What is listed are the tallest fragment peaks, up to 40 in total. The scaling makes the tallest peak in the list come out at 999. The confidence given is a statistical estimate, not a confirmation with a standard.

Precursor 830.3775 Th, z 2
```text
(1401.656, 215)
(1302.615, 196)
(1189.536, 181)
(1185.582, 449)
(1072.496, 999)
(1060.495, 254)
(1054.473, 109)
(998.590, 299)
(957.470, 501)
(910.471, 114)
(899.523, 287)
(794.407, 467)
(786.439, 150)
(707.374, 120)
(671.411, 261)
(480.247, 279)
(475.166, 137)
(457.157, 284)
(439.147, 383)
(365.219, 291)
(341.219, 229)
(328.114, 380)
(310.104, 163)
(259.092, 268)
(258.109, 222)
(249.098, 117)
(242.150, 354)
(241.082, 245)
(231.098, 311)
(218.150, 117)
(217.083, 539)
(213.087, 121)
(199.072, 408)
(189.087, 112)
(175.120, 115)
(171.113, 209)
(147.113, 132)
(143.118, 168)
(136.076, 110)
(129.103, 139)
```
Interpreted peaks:
147.113  y1
218.150  y2
365.219  y3
480.247  y4
707.374  y6
794.407  y7
957.470  y8
1072.496  y9
1185.582  y10
1401.656  y12
259.092  b2
475.166  b4
129.103  y1-18
241.082  b2-18
328.114  b3-18
457.157  b4-18
231.098  a2
189.087  internal ES-28
199.072  internal ES-18
217.083  internal ES
136.076  Y immonium
Leading candidate: EESEIDYSNLDFAK 90%
Formula: C72H106N16O29
Error: +5.6 ppm
Share of listed intensity explained: 62%
Bonds covered: 10 of 13
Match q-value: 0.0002
Protein's organism: Sordaria macrospora
Precursor neutral mass: 1658.740 Da
Order taken from the database: S3-E4, N9-L10

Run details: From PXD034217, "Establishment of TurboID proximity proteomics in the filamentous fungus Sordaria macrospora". Sample: Sordaria macrospora. Conditions of this sample: material: mycelium; medium: Sordaria Westergaard's medium with 50 nM biotin and 40 mg/L arginine; time: 4 days growth; treatment: biotin boost 10 µM, 30 min; extract: biotin affinity purification (Strep-Tactin). enzyme=trypsin. These spectra were measured on Q Exactive HF. Processing: isotope clusters collapsed and converted to charge 1; other peaks left as measured.